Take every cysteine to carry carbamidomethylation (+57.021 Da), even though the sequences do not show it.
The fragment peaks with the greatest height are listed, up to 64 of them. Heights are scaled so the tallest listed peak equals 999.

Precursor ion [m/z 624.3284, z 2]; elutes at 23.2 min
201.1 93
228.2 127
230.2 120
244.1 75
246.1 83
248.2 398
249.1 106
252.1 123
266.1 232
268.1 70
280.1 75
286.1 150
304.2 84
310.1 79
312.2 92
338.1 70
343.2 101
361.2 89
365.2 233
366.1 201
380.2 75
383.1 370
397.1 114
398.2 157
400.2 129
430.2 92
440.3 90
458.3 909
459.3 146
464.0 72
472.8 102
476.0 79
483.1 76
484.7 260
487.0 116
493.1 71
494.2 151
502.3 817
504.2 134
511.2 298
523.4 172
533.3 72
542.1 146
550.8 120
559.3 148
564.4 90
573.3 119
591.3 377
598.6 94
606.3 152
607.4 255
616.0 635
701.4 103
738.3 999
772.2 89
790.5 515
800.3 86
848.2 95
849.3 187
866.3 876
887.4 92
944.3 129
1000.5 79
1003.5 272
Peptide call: DSTGSVKDPLTK
Posterior probability: 99%
Modifications: none
Precursor error: +1.4 ppm
Intensity explained: 27%
Cleavages seen: 6 of 11
Source protein: Toxin YqcG (yqcG, P45942)
Neutral mass: 1246.642 Da
Assigned peaks:
230.2: y2-H2O
248.2: y2
286.1: b3-H2O
304.2: b3
343.2: b4-H2O or y3-H2O
361.2: y3 or b4
430.2: b5-H2O
440.3: y4-H2O
458.3: y4
459.3: y4 iso1
464.0: y9-H2O(2+)
472.8: y9(2+)
523.4: y10(2+)
573.3: y5
701.4: y6
790.5: b8
887.4: b9 or y8
1000.5: b10

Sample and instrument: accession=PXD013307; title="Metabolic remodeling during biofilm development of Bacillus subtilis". organism=Bacillus subtilis subsp. subtilis NCIB 3610 = ATCC 6051 = DSM 10. Proteins were subjected to digestion with trypsin. Fragmentation mode: HCD. Low-resolution MS/MS; allow 0.5 m/z on fragment masses.